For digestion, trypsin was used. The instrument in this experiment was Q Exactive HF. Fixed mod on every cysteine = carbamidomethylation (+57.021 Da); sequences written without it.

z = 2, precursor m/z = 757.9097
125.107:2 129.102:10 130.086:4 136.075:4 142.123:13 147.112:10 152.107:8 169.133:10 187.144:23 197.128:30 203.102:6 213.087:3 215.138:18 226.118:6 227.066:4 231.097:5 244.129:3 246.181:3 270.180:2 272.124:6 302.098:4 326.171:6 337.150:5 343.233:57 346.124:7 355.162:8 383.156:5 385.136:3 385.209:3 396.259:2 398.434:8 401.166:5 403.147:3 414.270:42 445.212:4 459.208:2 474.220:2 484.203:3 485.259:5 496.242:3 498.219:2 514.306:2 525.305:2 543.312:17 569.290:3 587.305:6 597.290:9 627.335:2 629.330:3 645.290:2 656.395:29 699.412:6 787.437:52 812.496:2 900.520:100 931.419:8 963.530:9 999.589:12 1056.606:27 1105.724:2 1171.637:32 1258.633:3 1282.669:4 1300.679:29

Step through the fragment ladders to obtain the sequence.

The precursor m/z of 757.9097 at charge 2+ translates to a neutral mass of 1513.805 Da.

Take water plus a proton (19.018) as the start and read the y series from the C-terminus:
y1 147.112: +128.094 = K
y2 246.181: +99.069 = V
y3 343.233: +97.052 = P
y4 414.270: +71.037 = A
y5 543.312: +129.042 = E
y6 656.395: +113.083 = L/I
y7 787.437: +131.042 = M
y8 900.520: +113.083 = L/I
y9 999.589: +99.069 = V
y10 1056.606: +57.017 = G
y11 1171.637: +115.031 = D
y12 1300.679: +129.042 = E
End of the y ladder to MH+: 214.13 = a gap that fits L/I + T (order open)

b series, reading in from the N-terminus, initial value a proton (1.007):
b2 215.138: +214.131 = a gap that fits L/I + T (order open)
b4 459.208: +244.070 = a gap that fits D + E, or M(+15.99) + P (order open)

Reading, N- to C-terminus: [gap 214.131]EDGVLMLEAPVK (unresolved stretches are given as masses). Each L may be isoleucine.

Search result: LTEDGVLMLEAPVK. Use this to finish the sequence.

The gap of 214.131 is LT, calculated 214.132.
Its calculated mass is 1513.806 Da, and the precursor gives 1513.805.

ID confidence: secure, 99%
Fragment assignments:
129.102: y1-H2O
130.086: y1-NH3
147.112: y1
187.144: a2
197.128: b2-H2O
203.102: internal-TE-CO
213.087: internal-TE-H2O
215.138: b2
231.097: internal-TE
246.181: y2
270.180: internal-GVL
272.124: internal-DGV
302.098: internal-EDG
326.171: b3-H2O
343.233: y3
346.124: internal-TED
385.209: internal-DGVL
396.259: y4-H2O
401.166: internal-EDGV
403.147: internal-TEDG
414.270: y4
445.212: internal-MLEA
459.208: b4
498.219: b5-H2O
525.305: y5-H2O
543.312: y5
597.290: b6-H2O
656.395: y6
787.437: y7
900.520: y8
999.589: y9
1056.606: y10
1171.637: y11
1282.669: y12-H2O
1300.679: y12